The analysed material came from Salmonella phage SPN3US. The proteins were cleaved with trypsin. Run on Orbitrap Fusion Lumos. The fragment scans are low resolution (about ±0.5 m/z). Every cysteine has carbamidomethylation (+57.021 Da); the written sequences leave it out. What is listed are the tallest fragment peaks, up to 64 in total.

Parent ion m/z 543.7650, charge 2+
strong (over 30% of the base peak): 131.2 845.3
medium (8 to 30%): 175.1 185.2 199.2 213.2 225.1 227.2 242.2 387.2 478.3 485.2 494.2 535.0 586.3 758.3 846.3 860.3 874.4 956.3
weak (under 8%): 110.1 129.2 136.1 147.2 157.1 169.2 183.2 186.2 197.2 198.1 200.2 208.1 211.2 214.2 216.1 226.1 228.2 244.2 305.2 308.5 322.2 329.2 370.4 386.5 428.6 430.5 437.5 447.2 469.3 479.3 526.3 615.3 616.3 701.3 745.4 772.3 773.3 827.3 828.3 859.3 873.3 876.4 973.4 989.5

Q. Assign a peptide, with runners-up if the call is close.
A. LQSGDTYFR
Estimated confidence: 99%

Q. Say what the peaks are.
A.
136.1: immonium Y
157.1: y1-H2O
175.1: y1
225.1: b2-NH3
242.2: b2
305.2: y2-NH3
322.2: y2
329.2: b3
478.3: y8-H2O++
485.2: y3
535.0: p-H2O++
586.3: y4
701.3: y5
758.3: y6
827.3: y7-H2O
845.3: y7
846.3: y7 13C
956.3: y8-NH3
973.4: y8

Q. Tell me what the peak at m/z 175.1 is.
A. What appears at m/z 175.1 is y1, namely the last residue (R), charge 1+.

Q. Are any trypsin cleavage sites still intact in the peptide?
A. Missed cleavages: none.

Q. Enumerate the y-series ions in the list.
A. y1, y2, y3, y4, y5, y6, y7 and y8.

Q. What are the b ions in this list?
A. b2 and b3.